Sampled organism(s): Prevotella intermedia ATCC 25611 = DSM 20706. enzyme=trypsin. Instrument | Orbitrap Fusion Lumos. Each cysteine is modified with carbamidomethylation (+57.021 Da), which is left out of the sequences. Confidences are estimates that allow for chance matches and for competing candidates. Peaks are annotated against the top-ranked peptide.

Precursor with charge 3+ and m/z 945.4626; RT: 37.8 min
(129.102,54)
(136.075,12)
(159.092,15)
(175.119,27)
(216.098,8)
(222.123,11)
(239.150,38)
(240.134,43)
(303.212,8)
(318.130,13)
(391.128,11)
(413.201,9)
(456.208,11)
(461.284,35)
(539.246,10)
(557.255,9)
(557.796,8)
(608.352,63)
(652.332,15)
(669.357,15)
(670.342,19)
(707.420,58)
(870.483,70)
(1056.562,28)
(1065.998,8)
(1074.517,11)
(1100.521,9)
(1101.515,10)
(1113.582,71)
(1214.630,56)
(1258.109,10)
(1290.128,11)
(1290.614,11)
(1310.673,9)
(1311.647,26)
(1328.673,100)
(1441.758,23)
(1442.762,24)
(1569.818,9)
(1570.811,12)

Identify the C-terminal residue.
Arginine, symbol R.

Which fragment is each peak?
175.119: y1+ +R, 303.212: y2+ +K, 461.284: y4+ +GT, 608.352: y5+ +F, 707.420: y6+ +V, 870.483: y7+ +Y, 1056.562: y8+ +W, 1113.582: y9+ +G, 1214.630: y10+ +T, 1328.673: y11+ +N, 1441.758: y12+ +L, 1569.818: y13+ +Q, 1074.517: y18++, 1310.673: y11-H2O+, 1311.647: y11-NH3+, 1065.998: y18-NH3++, 239.150: b2-H2O+, 240.134: b2-NH3+, 456.208: b4-NH3+, 557.255: b5-NH3+, 669.357: b6-H2O+, 670.342: b6-NH3+, 1100.521: b10-H2O+, 1101.515: b10-NH3+, 216.098: int(NT), 318.130: int(SET), 391.128: int(QDM[Oxidation]), 136.075: Imm-Y, 159.092: Imm-W, 1442.762: y12+ isotope, 1570.811: y13+ isotope

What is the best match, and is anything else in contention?
QKSETISTQDM[Oxidation]QLNTGWYVFGTKR
Confidence: firm

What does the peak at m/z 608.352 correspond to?
The ion y5+ accounts for m/z 608.352: the last 5 residues (FGTKR), charge 1+.

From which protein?
Phosphonate ABC transporter phosphate-binding periplasmic component (CTI18_05415, A0A1P8JM30), residues 195 to 218; number of other genes with the same peptide: 5.